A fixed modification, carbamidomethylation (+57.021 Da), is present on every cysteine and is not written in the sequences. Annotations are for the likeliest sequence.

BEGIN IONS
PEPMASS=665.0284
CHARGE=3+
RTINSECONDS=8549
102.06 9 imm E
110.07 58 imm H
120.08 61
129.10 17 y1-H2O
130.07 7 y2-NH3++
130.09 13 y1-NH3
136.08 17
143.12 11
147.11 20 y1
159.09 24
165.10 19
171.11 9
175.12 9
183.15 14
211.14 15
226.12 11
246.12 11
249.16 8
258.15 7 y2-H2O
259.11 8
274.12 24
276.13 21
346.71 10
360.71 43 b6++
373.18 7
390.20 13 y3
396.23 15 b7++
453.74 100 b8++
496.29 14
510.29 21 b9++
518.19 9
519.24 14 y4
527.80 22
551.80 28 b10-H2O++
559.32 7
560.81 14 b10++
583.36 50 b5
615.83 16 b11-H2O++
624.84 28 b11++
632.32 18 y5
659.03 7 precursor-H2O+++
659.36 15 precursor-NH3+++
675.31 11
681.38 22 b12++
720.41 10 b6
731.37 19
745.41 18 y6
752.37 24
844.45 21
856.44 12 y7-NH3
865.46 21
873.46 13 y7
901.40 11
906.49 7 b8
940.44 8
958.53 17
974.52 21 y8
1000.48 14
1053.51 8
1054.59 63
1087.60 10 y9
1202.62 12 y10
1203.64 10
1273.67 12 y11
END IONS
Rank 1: RLEIAHADLTQLLENEK
P(correct): 0.99
Formula: C86H145N25O29 | Precursor error: -0.3 ppm | Share of listed intensity explained: 54% | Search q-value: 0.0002 | Observed mass: 1992.063 Da | Order not fixed by the main ion series: R1-A5, N15-E16

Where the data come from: Sample details: organism: Gallus gallus; fraction: high-pH fraction 7. Digested with trypsin. Tandem mass spectra were obtained on Q Exactive by means of HCD fragmentation.